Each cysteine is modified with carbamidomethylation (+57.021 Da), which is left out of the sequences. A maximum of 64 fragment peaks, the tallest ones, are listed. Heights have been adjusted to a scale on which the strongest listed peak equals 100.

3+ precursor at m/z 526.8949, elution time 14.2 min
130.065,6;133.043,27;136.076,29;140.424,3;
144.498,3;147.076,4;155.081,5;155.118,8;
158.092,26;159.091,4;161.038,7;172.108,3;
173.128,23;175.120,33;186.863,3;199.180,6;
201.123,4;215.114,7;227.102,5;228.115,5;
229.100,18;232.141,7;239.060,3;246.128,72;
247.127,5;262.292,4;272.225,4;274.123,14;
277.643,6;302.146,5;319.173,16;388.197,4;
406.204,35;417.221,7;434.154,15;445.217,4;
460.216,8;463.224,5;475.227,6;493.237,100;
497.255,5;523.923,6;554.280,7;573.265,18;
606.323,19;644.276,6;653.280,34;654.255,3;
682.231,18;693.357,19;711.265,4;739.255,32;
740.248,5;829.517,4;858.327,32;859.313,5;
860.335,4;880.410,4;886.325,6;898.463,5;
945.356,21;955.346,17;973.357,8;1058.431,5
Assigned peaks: 493.237 = y5, 246.128 = a2, 406.204 = y4, 653.280 = y12²⁺, 175.120 = y1, 739.255 = b6, 858.327 = a7, 133.043 = a1, 158.092 = y1-NH3, 173.128 = int. SL-CO, 945.356 = a8, 693.357 = y7, 606.323 = y6, 573.265 = y11²⁺, 682.231 = b5, 955.346 = b8-H2O, 319.173 = y3, 434.154 = b3, 274.123 = b2, 973.357 = b8, 232.141 = y2, 215.114 = y2-NH3, 886.325 = b7, 475.227 = y5-H2O, 644.276 = y12-H2O²⁺, 302.146 = y3-NH3, 201.123 = int. SL, 388.197 = y4-H2O, 880.410 = y9-NH3
Hits:
* CLCPEGFSLSSSGR plus a sodium ion in place of a proton (+21.982 Da), site not determined 90%
Species: Homo sapiens | Precursor neutral mass: 1577.663 Da

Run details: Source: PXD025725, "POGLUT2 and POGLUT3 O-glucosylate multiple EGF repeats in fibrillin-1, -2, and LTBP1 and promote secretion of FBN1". In terms of species, the sample is from Homo sapiens. The sample: strain: primary dermal fibroblasts; material: FBN1 immunoprecipitated from conditioned medium; protein: endogenous full-length FBN1. Enzyme used for proteolysis: trypsin. Instrument: Q Exactive, HCD.